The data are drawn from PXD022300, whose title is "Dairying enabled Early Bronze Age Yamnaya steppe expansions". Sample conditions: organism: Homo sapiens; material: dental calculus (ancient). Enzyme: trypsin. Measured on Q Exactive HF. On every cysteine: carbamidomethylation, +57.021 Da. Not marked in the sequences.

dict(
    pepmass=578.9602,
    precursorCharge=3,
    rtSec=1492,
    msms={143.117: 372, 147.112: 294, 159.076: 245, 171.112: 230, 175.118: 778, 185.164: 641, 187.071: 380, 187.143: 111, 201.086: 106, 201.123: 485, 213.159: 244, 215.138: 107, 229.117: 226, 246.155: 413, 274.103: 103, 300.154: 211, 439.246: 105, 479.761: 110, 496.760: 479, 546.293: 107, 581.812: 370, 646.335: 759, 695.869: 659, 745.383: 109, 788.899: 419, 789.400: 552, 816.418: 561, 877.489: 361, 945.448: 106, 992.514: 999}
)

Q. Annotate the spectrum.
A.
  143.117 internal-AV-CO
  147.112 y1
  159.076 b2
  171.112 internal-AV
  187.071 internal-GE
  201.086 internal-EA
  201.123 internal-VT
  229.117 internal-EV
  274.103 internal-SGE
  300.154 internal-VEA
  439.246 y8 2+
  496.760 y9 2+
  546.293 y10 2+
  581.812 y11 2+
  646.335 y12 2+
  695.869 y13 2+
  788.899 y15 2+
  789.400 y15 2+ isotope
  877.489 y8
  992.514 y9

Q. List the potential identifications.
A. ASGEVEAVDGVTGRYPK
Confidence in the match: confident
Other possibilities: none found

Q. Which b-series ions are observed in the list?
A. b2.

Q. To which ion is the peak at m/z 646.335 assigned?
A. The peak at m/z 646.335 is the ion y12 2+, which here means the last 12 residues (EAVDGVTGRYPK), charge 2+.

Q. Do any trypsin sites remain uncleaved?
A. Yes, 1; the enzyme did not cut after R14.

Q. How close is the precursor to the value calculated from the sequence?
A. theoretical_mz=578.9601; error=+0.2 ppm.